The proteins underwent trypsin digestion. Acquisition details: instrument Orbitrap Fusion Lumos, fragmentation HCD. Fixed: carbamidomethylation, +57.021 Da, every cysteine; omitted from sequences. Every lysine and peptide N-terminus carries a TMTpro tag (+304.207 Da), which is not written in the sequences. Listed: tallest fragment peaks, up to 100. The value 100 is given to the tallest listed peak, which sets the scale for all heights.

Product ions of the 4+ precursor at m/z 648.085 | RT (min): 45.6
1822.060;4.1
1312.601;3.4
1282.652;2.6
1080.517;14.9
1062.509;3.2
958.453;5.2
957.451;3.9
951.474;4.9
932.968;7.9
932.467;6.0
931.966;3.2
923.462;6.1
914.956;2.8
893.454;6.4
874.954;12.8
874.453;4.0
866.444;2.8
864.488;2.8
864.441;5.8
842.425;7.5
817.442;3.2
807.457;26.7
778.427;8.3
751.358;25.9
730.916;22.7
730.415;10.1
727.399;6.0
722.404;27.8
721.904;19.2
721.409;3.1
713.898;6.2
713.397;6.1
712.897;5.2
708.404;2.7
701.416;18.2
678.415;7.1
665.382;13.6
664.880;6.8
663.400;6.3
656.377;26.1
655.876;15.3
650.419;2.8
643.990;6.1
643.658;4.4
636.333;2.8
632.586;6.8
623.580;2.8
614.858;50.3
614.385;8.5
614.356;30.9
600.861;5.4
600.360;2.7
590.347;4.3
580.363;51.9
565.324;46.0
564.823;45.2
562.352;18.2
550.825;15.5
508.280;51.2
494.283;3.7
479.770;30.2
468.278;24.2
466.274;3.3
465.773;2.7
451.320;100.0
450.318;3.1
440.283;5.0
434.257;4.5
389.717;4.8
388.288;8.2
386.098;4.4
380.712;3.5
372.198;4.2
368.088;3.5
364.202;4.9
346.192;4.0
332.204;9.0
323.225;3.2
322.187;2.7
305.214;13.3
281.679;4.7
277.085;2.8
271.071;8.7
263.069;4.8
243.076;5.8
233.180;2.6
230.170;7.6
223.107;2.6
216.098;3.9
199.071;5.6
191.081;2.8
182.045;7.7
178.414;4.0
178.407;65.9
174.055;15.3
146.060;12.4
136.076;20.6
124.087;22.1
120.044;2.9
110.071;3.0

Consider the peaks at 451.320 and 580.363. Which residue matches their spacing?
Observed difference: 129.043. Matching residue: glutamate (E). Residue mass: 129.043.

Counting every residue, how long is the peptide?
Residue count: 16.

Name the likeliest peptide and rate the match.
1. YPIEHGIITNW(+3.99)DDM(+15.99)EK [90%]

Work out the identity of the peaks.
imm H at 110.071 | imm Y at 136.076 | y2-H2O^2 at 281.679 | tag ion at 305.214 | y3-CH4SO^2 at 332.204 | y3^2 at 364.202 | a1 at 440.283 | y1 at 451.320 | b1 at 468.278 | y2-H2O at 562.352 | y2 at 580.363 | b8^2 at 614.356 | a3 at 650.419 | b9-H2O^2 at 655.876 | y3-CH4SO at 663.400 | b9^2 at 664.880 | b3 at 678.415 | b10-H2O^2 at 712.897 | b10-H2O^2 isotope at 713.397 | b10-H2O^2 2nd isotope at 713.898 | b10^2 at 721.904 | b10^2 isotope at 722.404 | y3 at 727.399 | y4-CH4SO at 778.427 | b4 at 807.457 | y4 at 842.425 | b12^2 at 874.453 | y5-CH4SO at 893.454 | b13^2 at 931.966 | b13^2 isotope at 932.467 | b13^2 2nd isotope at 932.968 | y5 at 957.451

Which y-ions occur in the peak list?
y1, y2, y3, y4 and y5.

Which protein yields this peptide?
Actin, alpha skeletal muscle (ACTA1, P68133), residues 71 to 86; it is shared, with other genes numbering 3.